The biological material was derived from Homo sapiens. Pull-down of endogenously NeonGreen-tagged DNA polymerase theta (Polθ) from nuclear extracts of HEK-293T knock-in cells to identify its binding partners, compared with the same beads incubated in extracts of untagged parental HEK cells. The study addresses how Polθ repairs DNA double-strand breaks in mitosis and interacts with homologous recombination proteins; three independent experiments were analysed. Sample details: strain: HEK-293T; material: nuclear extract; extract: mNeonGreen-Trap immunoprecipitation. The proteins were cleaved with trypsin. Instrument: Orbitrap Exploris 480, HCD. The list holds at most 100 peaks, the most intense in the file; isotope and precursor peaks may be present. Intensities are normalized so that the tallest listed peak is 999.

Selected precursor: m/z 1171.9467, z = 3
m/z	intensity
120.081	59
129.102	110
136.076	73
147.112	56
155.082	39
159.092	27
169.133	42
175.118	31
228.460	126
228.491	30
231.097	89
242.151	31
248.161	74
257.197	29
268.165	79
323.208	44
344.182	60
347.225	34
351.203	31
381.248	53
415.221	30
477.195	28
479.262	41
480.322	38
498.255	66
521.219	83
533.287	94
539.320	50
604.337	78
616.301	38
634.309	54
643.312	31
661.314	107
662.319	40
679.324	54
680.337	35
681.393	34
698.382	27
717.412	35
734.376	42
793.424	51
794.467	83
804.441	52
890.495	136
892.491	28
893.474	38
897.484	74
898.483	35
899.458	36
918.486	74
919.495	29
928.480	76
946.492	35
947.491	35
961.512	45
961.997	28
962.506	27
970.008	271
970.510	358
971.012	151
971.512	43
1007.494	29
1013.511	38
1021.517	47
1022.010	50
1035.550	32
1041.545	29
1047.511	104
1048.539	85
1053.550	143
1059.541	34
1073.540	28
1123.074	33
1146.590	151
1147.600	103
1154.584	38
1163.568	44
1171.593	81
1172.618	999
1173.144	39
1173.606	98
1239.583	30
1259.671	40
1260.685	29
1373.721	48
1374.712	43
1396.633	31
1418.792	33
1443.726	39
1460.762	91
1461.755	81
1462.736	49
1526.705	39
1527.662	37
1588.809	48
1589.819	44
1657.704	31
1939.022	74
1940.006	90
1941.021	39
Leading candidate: TELATYPGIIVSNICPGPVQSNIVENSLAGEVTK
Certainty: 99%
PTMs: none | Formula: C154H253N39O52S | Calculated mass: 3512.8073 Da | Precursor error: +3.1 ppm | Explained intensity: 50% | Source protein: Dehydrogenase/reductase SDR family member 7 (DHRS7, Q9Y394) | Species: Homo sapiens | Measured neutral mass: 3512.818 Da | Order taken from the database: T1-E2, T5-Y6, P7-I9, I10-I14, P16-V19, G30-E31
Peak annotations: 129.10 -> y1-H2O | 136.08 -> imm. Y | 147.11 -> y1 | 155.08 -> internal PG | 231.10 -> b2 | 242.15 -> internal LAG | 248.16 -> y2 | 268.17 -> internal PGI | 344.18 -> b3 | 347.23 -> y3 | 351.20 -> internal PGPV | 381.25 -> internal PGII | 415.22 -> b4 | 479.26 -> internal PGPVQ | 498.26 -> b5-H2O | 533.29 -> y5 | 604.34 -> y6 | 661.31 -> b6-H2O | 662.32 -> b6-H2O 13C | 679.32 -> b6 | 717.41 -> y7 | 804.44 -> y8 | 918.49 -> y9 | 919.50 -> y9 13C | 928.48 -> b9-H2O | 946.49 -> b9 | 947.49 -> b9 13C | 961.51 -> y19-NH3(2+) | 970.01 -> y19(2+) | 970.51 -> y19(2+) 13C | 971.01 -> y19(2+) 13C2 | 971.51 -> y19(2+) 13C3 | 1021.52 -> y20(2+) | 1022.01 -> y20(2+) 13C | 1041.55 -> b10-H2O | 1047.51 -> y10 | 1146.59 -> y11 | 1147.60 -> y11 13C | 1259.67 -> y12 | 1260.69 -> y12 13C | 1373.72 -> y13 | 1374.71 -> y13 13C | 1443.73 -> y14-NH3 | 1460.76 -> y14 | 1461.76 -> y14 13C | 1588.81 -> y15 | 1589.82 -> y15 13C | 1939.02 -> y19